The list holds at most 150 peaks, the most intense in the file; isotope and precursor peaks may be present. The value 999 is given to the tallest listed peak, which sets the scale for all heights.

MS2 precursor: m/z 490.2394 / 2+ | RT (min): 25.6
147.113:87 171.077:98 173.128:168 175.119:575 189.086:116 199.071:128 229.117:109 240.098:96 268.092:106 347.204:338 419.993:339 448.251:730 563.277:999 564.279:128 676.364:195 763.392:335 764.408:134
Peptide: ESSLDTATR (0.99)
Molecular formula: C38H66N12O18
Intensity explained: 78%
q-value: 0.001
From protein: Glucose-6-phosphate exchanger SLC37A2 (SLC37A2, F6R0U5)
Measured neutral mass: 978.464 Da
Residues the ladder does not order: E1-S2, A7-T8
Peak labels: y1 +R = 175.12, y3 +AT = 347.20, y4 +T = 448.25, y5 +D = 563.28, y6 +L = 676.36, y7 +S = 763.39, b2-H2O = 199.07, a2 = 189.09, int(LD) = 229.12, y5 isotope = 564.28

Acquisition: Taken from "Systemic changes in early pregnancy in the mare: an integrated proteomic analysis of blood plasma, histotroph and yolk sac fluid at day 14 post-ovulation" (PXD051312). The material is from Equus caballus. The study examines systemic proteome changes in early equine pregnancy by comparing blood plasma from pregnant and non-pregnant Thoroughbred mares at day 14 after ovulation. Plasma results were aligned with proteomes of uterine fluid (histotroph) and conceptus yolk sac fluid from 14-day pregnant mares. Proteolysis was carried out with trypsin. Precursor fragmentation: HCD.